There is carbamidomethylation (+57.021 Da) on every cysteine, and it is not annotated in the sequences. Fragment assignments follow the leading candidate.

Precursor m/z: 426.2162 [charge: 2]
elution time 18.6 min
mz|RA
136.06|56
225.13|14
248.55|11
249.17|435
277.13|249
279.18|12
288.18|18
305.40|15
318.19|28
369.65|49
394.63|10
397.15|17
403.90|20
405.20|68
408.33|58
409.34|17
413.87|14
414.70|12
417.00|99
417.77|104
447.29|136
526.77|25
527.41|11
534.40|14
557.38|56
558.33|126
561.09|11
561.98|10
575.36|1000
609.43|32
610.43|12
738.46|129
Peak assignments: 136.06 [immonium Y], 249.17 [a2], 277.13 [b2], 318.19 [y3], 369.65 [y6^2+], 405.20 [b3], 417.00 [precursor-H2O^2+], 447.29 [y4], 557.38 [y5-H2O], 558.33 [y5-NH3], 575.36 [y5], 738.46 [y6]
Proposed sequence: LYQENGK
Assignment confidence: 0.99
PTMs: none
Formula: C37H58N10O13
Calculated mass: 850.4185 Da
Precursor mass error: -0.7 ppm
Backbone bonds with an ion: 4 of 6
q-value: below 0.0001
Source protein: Uncharacterized protein (NWMN_1746, A0A0H3KHB9)
Position in protein: 154-160
Observed mass: 850.418 Da

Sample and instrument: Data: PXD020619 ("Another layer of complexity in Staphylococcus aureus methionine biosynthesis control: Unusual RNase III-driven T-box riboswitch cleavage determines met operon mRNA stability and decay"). Species sampled: Staphylococcus aureus subsp. aureus str. Newman. Proteins were cut into peptides with trypsin. MS/MS fragmentation: CID. Fragments were measured at unit resolution, so match them within 0.5 m/z.